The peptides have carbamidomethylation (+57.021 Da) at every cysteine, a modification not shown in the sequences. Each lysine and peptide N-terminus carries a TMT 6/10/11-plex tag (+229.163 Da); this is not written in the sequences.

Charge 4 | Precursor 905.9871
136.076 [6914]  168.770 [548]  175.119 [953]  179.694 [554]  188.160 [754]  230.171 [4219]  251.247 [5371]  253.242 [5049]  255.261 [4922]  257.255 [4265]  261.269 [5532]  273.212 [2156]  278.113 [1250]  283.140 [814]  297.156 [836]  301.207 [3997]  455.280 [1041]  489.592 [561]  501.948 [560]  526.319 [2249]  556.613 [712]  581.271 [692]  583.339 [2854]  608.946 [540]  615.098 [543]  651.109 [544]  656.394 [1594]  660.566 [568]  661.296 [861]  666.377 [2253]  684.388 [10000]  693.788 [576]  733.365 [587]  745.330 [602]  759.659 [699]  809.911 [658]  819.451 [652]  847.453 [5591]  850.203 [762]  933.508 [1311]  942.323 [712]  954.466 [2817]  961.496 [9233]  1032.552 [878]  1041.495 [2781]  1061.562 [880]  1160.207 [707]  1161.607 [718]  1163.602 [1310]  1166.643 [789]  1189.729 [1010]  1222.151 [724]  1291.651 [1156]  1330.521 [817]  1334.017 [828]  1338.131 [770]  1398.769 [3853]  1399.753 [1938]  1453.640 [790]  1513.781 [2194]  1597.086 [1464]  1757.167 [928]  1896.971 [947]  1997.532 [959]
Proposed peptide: APGAGTYNVTEPSIYKDKSPLYSMTSR
Conf.: 0.99
Mods: only the fixed ones
Chemical formula: C153[13C]12H261N36[15N]3O49S
Calculated monoisotopic mass: 3619.9165 Da
Backbone bonds with an ion: 14 of 26
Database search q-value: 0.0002
Species: Mytilus galloprovincialis
Neutral mass: 3619.919 Da
Peak identities:
136.076 → imm(Y)
175.119 → y1
230.171 → cleaved tag
273.212 → a1
278.113 → int YN
283.140 → int PGAG
301.207 → b1
455.280 → b3
526.319 → b4
581.271 → y5
583.339 → b5
656.394 → a6
666.377 → b6-H2O
684.388 → b6
819.451 → a7
847.453 → b7
954.466 → y8
961.496 → b8
1032.552 → y23^3
1041.495 → y9
1161.607 → b10
1222.151 → y17-NH3^2
1398.769 → y10
1513.781 → y11

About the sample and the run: Sample organism: Mytilus galloprovincialis. Conditions of this sample: run type: fraction series; material: gills; mixed conditions: control, solvent control (acetone) and TDCPP 10 µg/L at 7 and 28 days; extract: high pH reversed-phase peptide fraction; fraction: fraction 7. Digestion was done with trypsin. Instrument of acquisition: LTQ Orbitrap Elite.